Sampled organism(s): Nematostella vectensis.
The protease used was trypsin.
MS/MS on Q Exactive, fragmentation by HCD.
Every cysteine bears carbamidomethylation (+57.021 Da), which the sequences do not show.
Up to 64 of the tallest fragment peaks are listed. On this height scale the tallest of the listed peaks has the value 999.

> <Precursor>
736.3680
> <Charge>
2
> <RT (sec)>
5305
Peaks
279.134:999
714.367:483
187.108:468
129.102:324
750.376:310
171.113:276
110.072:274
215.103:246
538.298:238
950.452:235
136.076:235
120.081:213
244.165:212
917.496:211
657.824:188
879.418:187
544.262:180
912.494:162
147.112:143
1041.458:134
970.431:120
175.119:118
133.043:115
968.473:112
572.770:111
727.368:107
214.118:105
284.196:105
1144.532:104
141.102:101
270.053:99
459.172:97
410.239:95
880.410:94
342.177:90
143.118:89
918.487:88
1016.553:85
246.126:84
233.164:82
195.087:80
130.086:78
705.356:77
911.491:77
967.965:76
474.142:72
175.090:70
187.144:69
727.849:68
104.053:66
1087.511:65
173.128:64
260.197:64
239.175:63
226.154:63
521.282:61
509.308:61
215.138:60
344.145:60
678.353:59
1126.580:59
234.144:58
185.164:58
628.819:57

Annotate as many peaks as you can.
129.102  y_1-H2O
171.113  b_2
136.076  Y immonium
120.081  F immonium
147.112  y_1
1041.458  y_9
970.431  y_8
727.368  prec-H2O^2+
284.196  b_3
143.118  a_2
130.086  y_1-NH3
727.849  prec-NH3^2+
104.053  M immonium
234.144  y_2

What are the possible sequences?
VALFAAQMENYSK
Match probability: 0.99
Could also be: none

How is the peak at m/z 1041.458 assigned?
m/z 1041.458, ion y_9, the last 9 residues (AAQMENYSK), charge 1+.